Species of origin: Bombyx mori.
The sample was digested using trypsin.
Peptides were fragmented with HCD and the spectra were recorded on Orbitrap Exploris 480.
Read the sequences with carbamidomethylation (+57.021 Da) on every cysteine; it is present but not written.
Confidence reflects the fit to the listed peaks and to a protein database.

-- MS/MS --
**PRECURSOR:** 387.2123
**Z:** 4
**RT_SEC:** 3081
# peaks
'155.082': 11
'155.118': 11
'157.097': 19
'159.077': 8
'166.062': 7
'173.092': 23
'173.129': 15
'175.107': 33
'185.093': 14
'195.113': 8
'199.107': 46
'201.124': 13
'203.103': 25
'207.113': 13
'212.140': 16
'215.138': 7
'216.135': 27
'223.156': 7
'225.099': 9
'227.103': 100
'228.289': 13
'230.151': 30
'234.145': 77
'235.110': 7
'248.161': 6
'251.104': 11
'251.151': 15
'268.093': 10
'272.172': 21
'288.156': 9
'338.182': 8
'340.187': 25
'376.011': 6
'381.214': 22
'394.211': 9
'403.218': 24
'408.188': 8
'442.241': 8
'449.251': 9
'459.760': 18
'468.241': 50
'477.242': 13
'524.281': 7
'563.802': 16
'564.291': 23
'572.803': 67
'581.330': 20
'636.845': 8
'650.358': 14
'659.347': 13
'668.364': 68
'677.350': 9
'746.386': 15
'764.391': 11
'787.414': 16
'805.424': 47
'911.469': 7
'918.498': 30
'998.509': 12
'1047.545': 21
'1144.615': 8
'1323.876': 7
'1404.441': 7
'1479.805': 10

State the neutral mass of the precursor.
1544.820 Da, found by subtracting 1.00728 from the m/z and multiplying the difference by 4.

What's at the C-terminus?
Lysine (K)

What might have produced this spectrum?
ATTKPEIHSLSFSK
Assignment confidence: 99%

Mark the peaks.
| m/z | ion |
|---|---|
| 155.082 | b2-18 |
| 173.092 | b2 |
| 173.129 | int SL-28 |
| 175.107 | int TT-28 |
| 185.093 | int TT-18 |
| 199.107 | int PE-28 |
| 201.124 | int SL |
| 203.103 | int TT |
| 207.113 | int SF-28 |
| 212.140 | int TK-18 |
| 216.135 | y2-18 |
| 223.156 | int IH-28 |
| 225.099 | int HS |
| 227.103 | int PE |
| 230.151 | int TK |
| 234.145 | y2 |
| 235.110 | int SF |
| 251.151 | int IH |
| 288.156 | int SLS |
| 338.182 | int IHS |
| 340.187 | int PEI |
| 381.214 | y3 |
| 394.211 | y7-18^2 |
| 403.218 | y7^2 |
| 459.760 | y8^2 |
| 468.241 | y4 |
| 524.281 | y9^2 |
| 563.802 | y10-18^2 |
| 564.291 | y10-17^2 |
| 572.803 | y10^2 |
| 581.330 | y5 |
| 636.845 | y11^2 |
| 650.358 | y6-18 |
| 668.364 | y6 |
| 787.414 | y7-18 |
| 805.424 | y7 |
| 918.498 | y8 |
| 1047.545 | y9 |
| 1144.615 | y10 |

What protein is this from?
Vitellogenin (VG, Q27309), residues 1255 to 1268; it is shared, with other genes numbering 1.

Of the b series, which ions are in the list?
b2.

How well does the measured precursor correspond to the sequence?
That is an error of +0.2 ppm, since the calculated m/z is 387.2122.